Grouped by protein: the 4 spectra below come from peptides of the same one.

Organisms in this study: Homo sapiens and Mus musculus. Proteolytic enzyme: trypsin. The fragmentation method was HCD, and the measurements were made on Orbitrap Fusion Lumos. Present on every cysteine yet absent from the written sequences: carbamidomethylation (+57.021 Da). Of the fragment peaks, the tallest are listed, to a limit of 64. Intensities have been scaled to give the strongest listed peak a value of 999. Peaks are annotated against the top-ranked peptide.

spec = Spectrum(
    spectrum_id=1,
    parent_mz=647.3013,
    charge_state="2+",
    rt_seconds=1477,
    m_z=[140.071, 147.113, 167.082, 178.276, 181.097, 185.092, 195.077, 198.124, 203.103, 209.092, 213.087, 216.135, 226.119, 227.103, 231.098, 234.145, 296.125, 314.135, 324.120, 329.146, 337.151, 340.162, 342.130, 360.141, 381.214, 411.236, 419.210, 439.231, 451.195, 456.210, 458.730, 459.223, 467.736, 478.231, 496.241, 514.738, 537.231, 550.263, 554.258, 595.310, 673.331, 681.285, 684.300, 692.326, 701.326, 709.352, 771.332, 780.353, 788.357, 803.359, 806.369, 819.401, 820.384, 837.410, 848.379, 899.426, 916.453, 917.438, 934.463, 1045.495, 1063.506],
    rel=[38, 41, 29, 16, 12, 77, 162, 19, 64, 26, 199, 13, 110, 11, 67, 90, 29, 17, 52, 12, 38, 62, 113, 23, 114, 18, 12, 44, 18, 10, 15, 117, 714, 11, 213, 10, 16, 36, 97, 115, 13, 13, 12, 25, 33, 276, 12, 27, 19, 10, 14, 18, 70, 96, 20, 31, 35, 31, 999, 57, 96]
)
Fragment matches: y1 (147.113), y2 (234.145), y3 (381.214), y4 (496.241), y5 (595.310), y6 (709.352), y7 (837.410), y7^2+ (419.210), y8 (934.463), y8^2+ (467.736), y9 (1063.506), b2 (231.098), b3 (360.141), y2-H2O (216.135), y4-H2O (478.231), y6-NH3 (692.326), y7-H2O (819.401), y7-NH3 (820.384), y8-H2O (916.453), y8-NH3 (917.438), y8-H2O^2+ (458.730), y8-NH3^2+ (459.223), y9-H2O (1045.495), b2-H2O (213.087), b3-H2O (342.130), b6-H2O (681.285), b7-H2O (780.353), a2 (203.103), int PQ-CO (198.124), int EP-H2O (209.092), int PQ (226.119), int EP (227.103), int NVD (329.146), int PQN (340.162), int PQNV (439.231), int TEPQ (456.210), int PQNVD (554.258), int PQNVDF (701.326)
Assignment: ETEPQNVDFSK
Confidence: almost certain

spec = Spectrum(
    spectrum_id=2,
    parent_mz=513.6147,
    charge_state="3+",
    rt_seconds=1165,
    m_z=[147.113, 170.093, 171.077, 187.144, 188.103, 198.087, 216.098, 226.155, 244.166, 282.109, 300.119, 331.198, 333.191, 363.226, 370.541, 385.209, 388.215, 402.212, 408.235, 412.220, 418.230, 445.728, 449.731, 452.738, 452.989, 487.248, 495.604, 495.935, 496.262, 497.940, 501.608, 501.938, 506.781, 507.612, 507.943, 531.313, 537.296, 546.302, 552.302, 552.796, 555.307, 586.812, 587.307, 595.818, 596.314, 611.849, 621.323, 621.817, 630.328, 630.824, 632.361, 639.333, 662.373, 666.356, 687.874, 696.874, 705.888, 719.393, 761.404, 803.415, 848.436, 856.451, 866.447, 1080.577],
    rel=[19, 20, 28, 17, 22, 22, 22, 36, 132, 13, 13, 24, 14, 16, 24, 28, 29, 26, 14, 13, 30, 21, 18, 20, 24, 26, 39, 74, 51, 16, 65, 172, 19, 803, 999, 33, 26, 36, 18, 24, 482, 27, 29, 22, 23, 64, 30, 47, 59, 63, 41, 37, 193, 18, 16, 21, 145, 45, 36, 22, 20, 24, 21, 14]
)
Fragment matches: y1 (147.113), y2 (244.166), y3 (331.198), y4 (418.230), y5 (531.313), y6 (632.361), y7 (719.393), y8 (856.451), y9^2+ (506.781), y10^2+ (555.307), y11^2+ (611.849), y11^3+ (408.235), y12^2+ (662.373), y13^2+ (705.888), b2 (216.098), y2-H2O (226.155), y10-H2O^2+ (546.302), b2-H2O (198.087), b3-NH3 (300.119), b4-H2O (412.220), b6-NH3 (666.356), b6-H2O^2+ (333.191), b7-NH3 (803.415), b7-NH3^2+ (402.212), b8-NH3^2+ (445.728), b10-H2O^2+ (552.302), b10-NH3^2+ (552.796), b11-H2O^2+ (595.818), b11-NH3^2+ (596.314), b12-H2O^2+ (639.333), a2 (188.103), precursor-H2O^3+ (507.612), precursor-NH3^3+ (507.943), int LSSP (385.209)
Assignment: QSTLPRHSTLSSPK
Confidence: almost certain

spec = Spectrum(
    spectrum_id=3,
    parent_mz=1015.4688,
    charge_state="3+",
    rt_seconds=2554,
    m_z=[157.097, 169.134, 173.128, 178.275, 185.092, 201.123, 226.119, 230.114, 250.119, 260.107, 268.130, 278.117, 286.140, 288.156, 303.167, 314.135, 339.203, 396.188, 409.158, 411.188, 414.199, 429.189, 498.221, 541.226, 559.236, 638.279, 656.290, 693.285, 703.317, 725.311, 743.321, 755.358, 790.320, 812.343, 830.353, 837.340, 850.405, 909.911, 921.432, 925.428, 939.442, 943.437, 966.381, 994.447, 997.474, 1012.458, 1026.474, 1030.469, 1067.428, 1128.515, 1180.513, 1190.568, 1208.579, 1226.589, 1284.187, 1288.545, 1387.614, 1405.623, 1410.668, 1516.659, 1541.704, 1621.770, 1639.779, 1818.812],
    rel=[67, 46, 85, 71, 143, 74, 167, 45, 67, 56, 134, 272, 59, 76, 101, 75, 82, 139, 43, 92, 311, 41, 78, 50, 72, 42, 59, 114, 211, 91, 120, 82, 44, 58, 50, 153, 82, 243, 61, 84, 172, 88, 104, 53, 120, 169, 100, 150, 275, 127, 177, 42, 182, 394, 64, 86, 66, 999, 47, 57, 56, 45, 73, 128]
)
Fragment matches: y2 (278.117), y3 (409.158), y5 (693.285), y7 (837.340), y8 (966.381), y9 (1067.428), y10 (1180.513), y12 (1405.623), y12^2+ (703.317), y16 (1818.812), y16^2+ (909.911), b2 (201.123), b3 (288.156), b10 (943.437), b11 (1030.469), b13 (1226.589), b15 (1410.668), b17 (1639.779), y2-H2O (260.107), y12-H2O (1387.614), y13-NH3 (1516.659), b10-H2O (925.428), b11-H2O (1012.458), b13-H2O (1208.579), b17-H2O (1621.770), a2 (173.128), int SP-CO (157.097), int SP (185.092), int QP (226.119), int TQ (230.114), int PST-H2O (268.130), int PST (286.140), int SPE (314.135), int PQL (339.203), int PSPE (411.188), int PSTQ (414.199), int GSHF (429.189), int PSPES (498.221), int PESSAS (559.236)
Assignment: SLSPSPESSASPVPSTQPQLTEGSHFMCV
Confidence: almost certain

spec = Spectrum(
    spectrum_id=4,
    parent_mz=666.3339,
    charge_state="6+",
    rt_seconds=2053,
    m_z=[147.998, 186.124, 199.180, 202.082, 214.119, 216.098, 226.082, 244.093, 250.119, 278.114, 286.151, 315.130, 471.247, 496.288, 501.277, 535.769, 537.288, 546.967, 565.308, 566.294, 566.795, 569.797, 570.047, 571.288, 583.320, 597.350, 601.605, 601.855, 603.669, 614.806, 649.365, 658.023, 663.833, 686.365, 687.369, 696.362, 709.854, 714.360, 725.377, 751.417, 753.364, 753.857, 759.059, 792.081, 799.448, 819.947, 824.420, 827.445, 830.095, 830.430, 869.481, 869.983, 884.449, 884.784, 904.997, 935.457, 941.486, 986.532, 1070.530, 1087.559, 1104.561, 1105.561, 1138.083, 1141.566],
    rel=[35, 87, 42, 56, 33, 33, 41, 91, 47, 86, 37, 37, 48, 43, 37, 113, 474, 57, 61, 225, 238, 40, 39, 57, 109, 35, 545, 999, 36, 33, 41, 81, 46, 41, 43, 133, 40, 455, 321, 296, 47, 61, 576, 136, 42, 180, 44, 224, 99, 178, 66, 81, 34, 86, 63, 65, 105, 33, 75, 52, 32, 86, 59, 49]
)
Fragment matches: y14^2+ (751.417), y14^3+ (501.277), y15^2+ (819.947), y15^3+ (546.967), y16^2+ (869.481), y17^2+ (904.997), y17^3+ (603.669), y18^2+ (986.532), y18^3+ (658.023), y19^3+ (696.362), y20^2+ (1087.559), y20^3+ (725.377), y21^2+ (1138.083), y21^3+ (759.059), y22^3+ (792.081), y23^3+ (830.095), y24^3+ (884.449), b2 (286.151), b4 (496.288), b5 (583.320), b6 (714.360), b7 (827.445), b8 (941.486), b8^2+ (471.247), b9 (1070.530), b9^2+ (535.769), b10 (1141.566), b10^2+ (571.288), b11^2+ (614.806), b13^2+ (753.364), b5-H2O (565.308), b5-NH3 (566.294), a6 (686.365), a7 (799.448), int NV-CO (186.124), int SN (202.082), int NV (214.119), int NE-CO (216.098), int NE-H2O (226.082), int NE (244.093), int NY-CO (250.119), int NY (278.114), int NEA (315.130), y23^3+ isotope (830.430), y16^2+ isotope (869.983), y24^3+ isotope (884.784)
Assignment: ERPISMINEASNYNVTSDYAVHPMSPVGRTSRASKK
Confidence: almost certain

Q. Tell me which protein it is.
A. Pleckstrin homology domain-containing family A member 5 (PLEKHA5, Q9HAU0, Homo sapiens).

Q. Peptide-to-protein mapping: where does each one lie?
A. ERPISMINEASNYNVTSDYAVHPMSPVGRTSRASKK (116-151), QSTLPRHSTLSSPK (515-528), ETEPQNVDFSK (984-994), SLSPSPESSASPVPSTQPQLTEGSHFMCV (1088-1116).

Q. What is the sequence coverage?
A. 90 of 1116 residues; coverage 8%.